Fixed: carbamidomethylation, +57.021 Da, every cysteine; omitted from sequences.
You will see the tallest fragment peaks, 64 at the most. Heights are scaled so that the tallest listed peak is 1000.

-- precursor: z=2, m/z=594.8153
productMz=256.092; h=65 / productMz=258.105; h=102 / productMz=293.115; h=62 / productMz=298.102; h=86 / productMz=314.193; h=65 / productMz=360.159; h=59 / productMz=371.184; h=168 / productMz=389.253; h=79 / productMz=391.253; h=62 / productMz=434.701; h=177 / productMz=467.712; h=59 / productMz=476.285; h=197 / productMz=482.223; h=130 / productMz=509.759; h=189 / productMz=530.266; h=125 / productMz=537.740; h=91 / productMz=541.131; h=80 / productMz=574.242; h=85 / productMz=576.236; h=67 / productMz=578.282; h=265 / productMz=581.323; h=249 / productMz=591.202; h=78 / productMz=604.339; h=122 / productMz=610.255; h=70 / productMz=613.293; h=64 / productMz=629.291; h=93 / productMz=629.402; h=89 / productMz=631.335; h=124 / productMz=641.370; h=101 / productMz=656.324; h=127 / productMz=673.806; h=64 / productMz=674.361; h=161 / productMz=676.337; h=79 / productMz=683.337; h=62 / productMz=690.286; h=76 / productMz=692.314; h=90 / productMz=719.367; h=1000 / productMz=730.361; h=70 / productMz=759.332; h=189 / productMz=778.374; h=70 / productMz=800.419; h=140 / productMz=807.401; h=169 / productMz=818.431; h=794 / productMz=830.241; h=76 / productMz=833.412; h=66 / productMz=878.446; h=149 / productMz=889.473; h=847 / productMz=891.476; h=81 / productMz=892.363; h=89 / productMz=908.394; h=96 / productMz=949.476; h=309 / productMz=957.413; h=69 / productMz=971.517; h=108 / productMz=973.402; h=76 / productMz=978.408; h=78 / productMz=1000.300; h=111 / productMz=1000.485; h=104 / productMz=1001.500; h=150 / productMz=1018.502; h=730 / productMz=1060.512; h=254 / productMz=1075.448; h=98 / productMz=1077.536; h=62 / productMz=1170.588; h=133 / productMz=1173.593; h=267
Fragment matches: y6 (719.367), y8 (889.473), y7 (818.431), y9 (1018.502), y4 (476.285), y9++ (509.759), y9-NH3 (1001.500), y7-H2O (800.419), y5 (604.339), y3 (389.253)
Interpretation: AVEAVDQSITR [99%]
Modified residues: none; Chemical formula: C49H85N15O19; Calculated monoisotopic mass: 1187.6146 Da; Precursor error: +1.2 ppm; Explained intensity: 41%; Residues whose order the peaks leave open: A1-V2, I9-R11

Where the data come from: Protein cleavage by trypsin. Measurements were performed with timsTOF Pro as the instrument.